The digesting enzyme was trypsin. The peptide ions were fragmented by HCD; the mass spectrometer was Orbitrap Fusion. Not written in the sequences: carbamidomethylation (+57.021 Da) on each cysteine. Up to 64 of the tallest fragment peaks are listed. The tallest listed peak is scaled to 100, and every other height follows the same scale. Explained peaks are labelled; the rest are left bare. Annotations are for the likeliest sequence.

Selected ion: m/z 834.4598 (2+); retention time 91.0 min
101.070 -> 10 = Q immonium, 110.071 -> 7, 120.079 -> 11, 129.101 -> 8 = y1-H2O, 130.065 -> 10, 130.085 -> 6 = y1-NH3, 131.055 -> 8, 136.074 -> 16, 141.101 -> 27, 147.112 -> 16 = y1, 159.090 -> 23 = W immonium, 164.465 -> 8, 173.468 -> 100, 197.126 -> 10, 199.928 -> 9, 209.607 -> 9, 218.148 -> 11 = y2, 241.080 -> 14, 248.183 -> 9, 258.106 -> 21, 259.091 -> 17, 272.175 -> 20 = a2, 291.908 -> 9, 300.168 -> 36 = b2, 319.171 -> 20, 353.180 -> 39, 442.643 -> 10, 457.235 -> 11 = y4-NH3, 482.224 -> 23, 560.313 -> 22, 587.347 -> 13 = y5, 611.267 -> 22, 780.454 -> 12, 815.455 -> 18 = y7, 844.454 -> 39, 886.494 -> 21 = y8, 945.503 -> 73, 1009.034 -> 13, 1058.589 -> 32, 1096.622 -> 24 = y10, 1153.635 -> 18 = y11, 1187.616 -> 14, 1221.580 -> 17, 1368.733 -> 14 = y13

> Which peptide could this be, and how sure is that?
- LWTNGPIADILQQAK - 99%

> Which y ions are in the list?
y1, y2, y5, y7, y8, y10, y11 and y13.

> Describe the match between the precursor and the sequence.
Taking 834.4594 as the calculated m/z, the error equals +0.5 ppm.